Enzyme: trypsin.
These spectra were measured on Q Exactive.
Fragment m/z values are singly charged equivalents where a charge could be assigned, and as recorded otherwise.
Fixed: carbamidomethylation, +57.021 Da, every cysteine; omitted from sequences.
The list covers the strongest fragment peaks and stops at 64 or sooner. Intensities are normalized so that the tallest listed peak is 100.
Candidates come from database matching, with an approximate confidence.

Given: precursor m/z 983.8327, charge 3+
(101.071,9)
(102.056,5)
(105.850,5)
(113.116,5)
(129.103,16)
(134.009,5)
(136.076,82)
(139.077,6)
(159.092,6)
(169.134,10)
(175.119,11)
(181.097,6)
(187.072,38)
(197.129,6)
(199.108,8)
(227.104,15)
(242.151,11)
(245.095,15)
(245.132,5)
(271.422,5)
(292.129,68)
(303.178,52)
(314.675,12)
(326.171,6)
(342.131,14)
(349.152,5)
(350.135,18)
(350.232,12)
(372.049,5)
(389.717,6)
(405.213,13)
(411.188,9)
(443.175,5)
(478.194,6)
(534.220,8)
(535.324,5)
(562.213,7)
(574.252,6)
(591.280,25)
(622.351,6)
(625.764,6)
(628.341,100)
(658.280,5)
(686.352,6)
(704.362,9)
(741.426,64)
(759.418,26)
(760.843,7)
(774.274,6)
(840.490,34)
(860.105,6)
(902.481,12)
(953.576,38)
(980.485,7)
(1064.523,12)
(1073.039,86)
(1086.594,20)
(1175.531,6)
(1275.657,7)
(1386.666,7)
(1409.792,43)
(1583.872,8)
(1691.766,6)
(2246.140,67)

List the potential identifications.
GEYQLITPEDGYSSPLIDLVHSFLQK, probability 99%

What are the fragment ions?
535.324: y4
622.351: y5 +S
759.418: y6 +H
1086.594: y9 +DLV
1409.792: y12 +PLI
1583.872: y14 +SS
902.481: y16^2 +GY
1073.039: y19^2 +PED
2246.140: y20 +T
187.072: b2 +GE
350.135: b3 +Y
478.194: b4 +Q
591.280: b5 +L
704.362: b6 +I
129.103: y1-H2O
1064.523: y19-NH3^2
574.252: b5-NH3
686.352: b6-H2O
181.097: TP-H2O internal
199.108: TP internal
227.104: PE internal
242.151: QL internal
292.129: YQ internal
342.131: PED internal
405.213: YQL internal
443.175: TPED internal
562.213: PEDGY internal
101.071: Imm-Q
102.056: Imm-E
136.076: Imm-Y

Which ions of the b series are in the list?
b2, b3, b4, b5 and b6.

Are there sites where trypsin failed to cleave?
The peptide contains none.